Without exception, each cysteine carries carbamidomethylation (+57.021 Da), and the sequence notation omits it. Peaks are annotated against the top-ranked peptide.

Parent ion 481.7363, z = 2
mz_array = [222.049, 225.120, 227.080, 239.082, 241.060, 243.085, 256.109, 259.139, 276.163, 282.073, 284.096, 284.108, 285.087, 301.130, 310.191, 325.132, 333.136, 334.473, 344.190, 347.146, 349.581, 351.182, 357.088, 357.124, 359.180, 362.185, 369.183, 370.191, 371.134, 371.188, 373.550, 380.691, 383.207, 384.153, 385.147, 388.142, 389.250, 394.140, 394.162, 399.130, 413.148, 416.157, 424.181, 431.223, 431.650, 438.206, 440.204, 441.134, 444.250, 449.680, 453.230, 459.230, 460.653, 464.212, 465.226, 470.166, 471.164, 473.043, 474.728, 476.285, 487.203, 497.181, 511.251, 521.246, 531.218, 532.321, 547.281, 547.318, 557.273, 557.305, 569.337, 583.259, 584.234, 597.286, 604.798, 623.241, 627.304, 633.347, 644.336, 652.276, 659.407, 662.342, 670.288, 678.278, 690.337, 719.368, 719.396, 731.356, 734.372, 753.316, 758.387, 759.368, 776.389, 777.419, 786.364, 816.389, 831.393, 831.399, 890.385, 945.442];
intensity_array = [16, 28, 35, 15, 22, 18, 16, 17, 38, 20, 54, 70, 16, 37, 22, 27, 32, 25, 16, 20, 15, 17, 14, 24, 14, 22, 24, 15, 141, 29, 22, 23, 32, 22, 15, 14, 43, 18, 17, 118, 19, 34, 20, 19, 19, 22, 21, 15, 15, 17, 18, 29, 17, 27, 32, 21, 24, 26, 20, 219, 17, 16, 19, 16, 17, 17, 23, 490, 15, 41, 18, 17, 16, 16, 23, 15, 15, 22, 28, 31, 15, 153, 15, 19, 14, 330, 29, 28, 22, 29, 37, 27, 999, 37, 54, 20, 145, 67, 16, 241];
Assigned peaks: 276.163 [y2], 389.250 [y3], 476.285 [y4], 547.318 [y5], 662.342 [y6], 719.368 [y7], 776.389 [y8], 301.130 [b3], 416.157 [b4], 259.139 [y2-NH3], 644.336 [y6-H2O], 351.182 [y7-H2O++], 758.387 [y8-H2O], 759.368 [y8-NH3]
Top candidate: WGGDASITR, high
Modifications: none
Calculated monoisotopic mass: 961.4617 Da
Precursor mass error: -3.8 ppm
Source protein: TonB-dependent outer membrane channel HutA (hutA, A0A0H3CA06)
Organism: Caulobacter vibrioides
Measured neutral mass: 961.458 Da

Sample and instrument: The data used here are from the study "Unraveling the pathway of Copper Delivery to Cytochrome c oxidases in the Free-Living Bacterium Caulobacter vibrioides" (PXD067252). The sample under study is from Caulobacter vibrioides NA1000. Conditions of this sample: strain: NA1000; material: whole cells. The protease here was trypsin. Mass spectrometer: timsTOF Pro.